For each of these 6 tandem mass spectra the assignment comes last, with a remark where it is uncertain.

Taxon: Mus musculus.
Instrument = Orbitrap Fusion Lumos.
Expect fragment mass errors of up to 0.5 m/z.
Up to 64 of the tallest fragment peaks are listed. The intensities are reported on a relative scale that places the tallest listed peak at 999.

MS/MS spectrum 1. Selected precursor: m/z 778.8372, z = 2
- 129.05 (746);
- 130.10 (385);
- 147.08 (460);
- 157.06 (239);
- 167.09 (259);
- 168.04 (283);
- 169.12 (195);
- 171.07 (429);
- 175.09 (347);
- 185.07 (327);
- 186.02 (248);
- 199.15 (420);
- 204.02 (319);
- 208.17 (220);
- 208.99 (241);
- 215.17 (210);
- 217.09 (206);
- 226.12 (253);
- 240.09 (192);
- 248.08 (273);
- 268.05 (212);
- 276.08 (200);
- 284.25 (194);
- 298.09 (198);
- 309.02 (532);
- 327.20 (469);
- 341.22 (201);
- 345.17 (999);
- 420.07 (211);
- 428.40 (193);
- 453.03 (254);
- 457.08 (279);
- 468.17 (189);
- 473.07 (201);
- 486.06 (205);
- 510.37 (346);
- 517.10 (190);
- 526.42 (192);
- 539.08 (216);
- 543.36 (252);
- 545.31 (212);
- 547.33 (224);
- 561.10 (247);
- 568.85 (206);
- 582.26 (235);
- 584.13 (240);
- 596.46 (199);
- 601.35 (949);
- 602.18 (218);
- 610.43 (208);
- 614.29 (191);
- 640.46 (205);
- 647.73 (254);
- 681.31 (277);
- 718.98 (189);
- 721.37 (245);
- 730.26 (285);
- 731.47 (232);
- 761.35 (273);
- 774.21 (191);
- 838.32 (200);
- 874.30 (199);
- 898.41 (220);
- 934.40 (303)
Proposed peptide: LGSS(+79.97)PTSSCNPTPTK
Posterior probability: 50%
Other possibilities: LGS(+79.97)SPTSSCNPTPTK, probability 25%; LGSSPT(+79.97)SSCNPTPTK, probability 10%
These differ only in where the modification sits.
Taxon: Mus musculus | Observed mass: 1555.660 Da
Assignments for the first candidate: y1 = 147.08, y2 = 248.08, y3 = 345.17, y5 = 543.36, y9 = 934.40, b2 = 171.07, y1-H2O = 129.05, y12-H3PO4 2+ = 601.35, b3-H2O = 240.09, b4-H3PO4 = 327.20

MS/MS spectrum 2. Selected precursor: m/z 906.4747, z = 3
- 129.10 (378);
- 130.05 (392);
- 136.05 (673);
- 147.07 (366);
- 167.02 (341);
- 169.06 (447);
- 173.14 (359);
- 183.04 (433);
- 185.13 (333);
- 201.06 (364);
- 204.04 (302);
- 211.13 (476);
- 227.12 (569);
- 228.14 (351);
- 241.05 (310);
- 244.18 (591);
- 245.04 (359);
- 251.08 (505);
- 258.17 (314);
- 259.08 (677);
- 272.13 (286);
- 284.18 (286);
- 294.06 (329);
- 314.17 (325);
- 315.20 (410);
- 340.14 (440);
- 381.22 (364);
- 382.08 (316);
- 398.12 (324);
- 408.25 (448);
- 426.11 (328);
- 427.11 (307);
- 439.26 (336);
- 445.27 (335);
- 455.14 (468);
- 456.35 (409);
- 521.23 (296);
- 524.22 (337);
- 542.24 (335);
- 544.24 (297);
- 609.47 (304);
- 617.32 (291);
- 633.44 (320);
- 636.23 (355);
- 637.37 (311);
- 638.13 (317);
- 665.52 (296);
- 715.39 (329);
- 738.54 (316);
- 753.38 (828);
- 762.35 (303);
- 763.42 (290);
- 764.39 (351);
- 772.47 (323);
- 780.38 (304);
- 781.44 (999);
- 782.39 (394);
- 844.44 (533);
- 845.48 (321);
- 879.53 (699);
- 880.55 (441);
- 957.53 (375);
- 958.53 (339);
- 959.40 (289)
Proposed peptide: unassigned
Observed mass: 2716.402 Da

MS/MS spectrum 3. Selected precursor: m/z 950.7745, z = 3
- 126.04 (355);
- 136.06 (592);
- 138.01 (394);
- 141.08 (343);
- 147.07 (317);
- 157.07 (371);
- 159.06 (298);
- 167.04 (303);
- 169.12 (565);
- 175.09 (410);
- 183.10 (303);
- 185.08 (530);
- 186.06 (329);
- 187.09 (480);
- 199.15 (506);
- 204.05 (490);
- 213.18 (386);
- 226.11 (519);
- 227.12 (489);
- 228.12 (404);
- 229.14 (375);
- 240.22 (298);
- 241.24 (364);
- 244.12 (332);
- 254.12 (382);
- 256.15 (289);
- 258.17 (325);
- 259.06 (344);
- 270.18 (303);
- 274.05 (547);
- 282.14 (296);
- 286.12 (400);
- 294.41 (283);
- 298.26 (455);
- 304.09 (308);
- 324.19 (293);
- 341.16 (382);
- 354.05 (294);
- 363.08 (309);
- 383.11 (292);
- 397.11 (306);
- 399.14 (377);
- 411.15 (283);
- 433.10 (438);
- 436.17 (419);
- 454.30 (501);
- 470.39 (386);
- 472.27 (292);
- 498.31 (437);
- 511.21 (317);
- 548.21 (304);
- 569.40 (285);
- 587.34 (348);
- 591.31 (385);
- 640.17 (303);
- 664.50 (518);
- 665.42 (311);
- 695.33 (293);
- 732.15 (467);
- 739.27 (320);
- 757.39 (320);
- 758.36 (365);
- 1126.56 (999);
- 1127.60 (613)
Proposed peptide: no confident match
Observed mass: 2849.302 Da

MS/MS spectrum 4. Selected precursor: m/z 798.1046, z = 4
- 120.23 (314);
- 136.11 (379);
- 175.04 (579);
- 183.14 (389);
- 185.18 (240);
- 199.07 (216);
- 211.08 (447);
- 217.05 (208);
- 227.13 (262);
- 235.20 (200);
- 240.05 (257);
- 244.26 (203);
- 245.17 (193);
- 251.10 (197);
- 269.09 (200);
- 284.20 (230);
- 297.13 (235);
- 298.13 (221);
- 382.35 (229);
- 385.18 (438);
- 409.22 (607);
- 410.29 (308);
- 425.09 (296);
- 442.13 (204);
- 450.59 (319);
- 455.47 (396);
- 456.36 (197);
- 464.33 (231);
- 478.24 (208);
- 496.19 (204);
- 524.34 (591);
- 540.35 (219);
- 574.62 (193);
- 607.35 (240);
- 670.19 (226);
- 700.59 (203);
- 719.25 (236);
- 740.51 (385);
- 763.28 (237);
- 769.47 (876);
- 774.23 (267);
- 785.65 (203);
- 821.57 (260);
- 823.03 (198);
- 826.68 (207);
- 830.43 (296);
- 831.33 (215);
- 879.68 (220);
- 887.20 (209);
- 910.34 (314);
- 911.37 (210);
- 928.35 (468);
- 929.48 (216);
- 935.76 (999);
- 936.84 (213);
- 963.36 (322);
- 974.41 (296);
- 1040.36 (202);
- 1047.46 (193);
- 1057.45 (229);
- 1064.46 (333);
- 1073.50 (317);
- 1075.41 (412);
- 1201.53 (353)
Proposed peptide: FPQDHSESFFPLLTDEHTEDLQS(+79.97)PHR
Posterior probability: 95%
Modifications: phosphorylation on S23 | Precursor mass error: +0.5 ppm | Taxon: Mus musculus | Observed mass: 3188.389 Da | Order not shown by the fragments: F1-S8, F10-L12, T14-S23, P24-H25
Assignments: y1 = 175.04, y3 = 409.22, y13 2+ = 823.03, y14 2+ = 879.68, b8 = 928.35, b9 = 1075.41, y4-H3PO4 = 478.24, y6-H3PO4 = 719.25, y8-H3PO4 = 963.36, y9-H3PO4 = 1064.46, y10-H3PO4 = 1201.53, y14-H3PO4 2+ = 830.43, y15-H3PO4 2+ = 887.20, b2-H2O = 227.13, b8-H2O = 910.34, b9-H2O = 1057.45, a2 = 217.05, a9 = 1047.46, y15 2+ or y16-H3PO4 2+ = 935.76, immonium F = 120.23, b8 isotope = 929.48

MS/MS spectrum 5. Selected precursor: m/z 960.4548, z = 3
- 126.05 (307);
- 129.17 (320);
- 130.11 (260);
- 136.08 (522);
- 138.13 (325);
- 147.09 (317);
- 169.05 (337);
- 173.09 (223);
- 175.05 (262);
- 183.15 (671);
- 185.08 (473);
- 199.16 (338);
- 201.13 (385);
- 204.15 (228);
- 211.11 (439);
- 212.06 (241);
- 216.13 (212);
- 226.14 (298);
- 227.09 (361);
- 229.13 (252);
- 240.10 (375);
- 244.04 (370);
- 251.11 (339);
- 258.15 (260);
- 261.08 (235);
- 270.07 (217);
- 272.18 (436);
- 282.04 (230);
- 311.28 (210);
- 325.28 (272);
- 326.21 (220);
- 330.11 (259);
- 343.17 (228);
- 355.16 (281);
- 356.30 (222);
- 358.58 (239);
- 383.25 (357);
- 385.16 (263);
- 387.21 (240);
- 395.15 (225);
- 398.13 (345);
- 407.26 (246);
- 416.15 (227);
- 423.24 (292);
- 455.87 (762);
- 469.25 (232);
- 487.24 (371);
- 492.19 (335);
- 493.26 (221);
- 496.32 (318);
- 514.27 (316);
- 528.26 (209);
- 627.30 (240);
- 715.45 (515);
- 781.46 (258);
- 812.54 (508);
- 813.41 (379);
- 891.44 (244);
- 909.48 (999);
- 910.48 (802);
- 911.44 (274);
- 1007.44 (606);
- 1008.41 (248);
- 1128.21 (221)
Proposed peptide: unassigned
Observed mass: 2878.343 Da

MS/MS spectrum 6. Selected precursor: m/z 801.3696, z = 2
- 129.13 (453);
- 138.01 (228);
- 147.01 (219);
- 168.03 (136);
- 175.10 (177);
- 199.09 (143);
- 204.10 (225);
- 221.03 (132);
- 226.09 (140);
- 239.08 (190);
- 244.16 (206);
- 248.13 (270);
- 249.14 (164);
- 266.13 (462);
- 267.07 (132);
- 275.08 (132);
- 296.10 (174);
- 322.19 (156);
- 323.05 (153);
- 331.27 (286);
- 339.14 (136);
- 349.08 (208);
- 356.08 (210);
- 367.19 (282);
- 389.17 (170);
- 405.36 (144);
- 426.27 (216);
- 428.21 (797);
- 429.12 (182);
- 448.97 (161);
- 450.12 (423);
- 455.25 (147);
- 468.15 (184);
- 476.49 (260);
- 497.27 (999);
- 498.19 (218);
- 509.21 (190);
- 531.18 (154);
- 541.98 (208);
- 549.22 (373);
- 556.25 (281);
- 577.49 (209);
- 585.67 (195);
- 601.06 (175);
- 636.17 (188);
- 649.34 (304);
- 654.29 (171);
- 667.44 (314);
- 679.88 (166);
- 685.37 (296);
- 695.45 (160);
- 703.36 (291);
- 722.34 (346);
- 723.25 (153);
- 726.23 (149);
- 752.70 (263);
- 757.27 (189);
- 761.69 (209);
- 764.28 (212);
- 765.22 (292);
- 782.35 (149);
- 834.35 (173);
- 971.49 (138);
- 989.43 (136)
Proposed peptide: GAHTTVSQPQPS(+79.97)PSK
Posterior probability: 55%
Other possibilities: GAHTTVSQPQPSPS(+79.97)K, probability 40%
These differ only in where the modification sits.
Taxon: Mus musculus | Observed mass: 1600.725 Da
Assignments for the first candidate: y1 = 147.01, y3 = 331.27, y4 = 498.19, b3 = 266.13, b4 = 367.19, b5 = 468.15, b7 = 654.29, b8 = 782.35, y5-H3PO4 = 497.27, y7-H3PO4 = 722.34, b3-H2O = 248.13, b4-H2O = 349.08, b5-H2O = 450.12, b6-H2O = 549.22, b10-H2O = 989.43, a4 = 339.14, b2 or y1-H2O = 129.13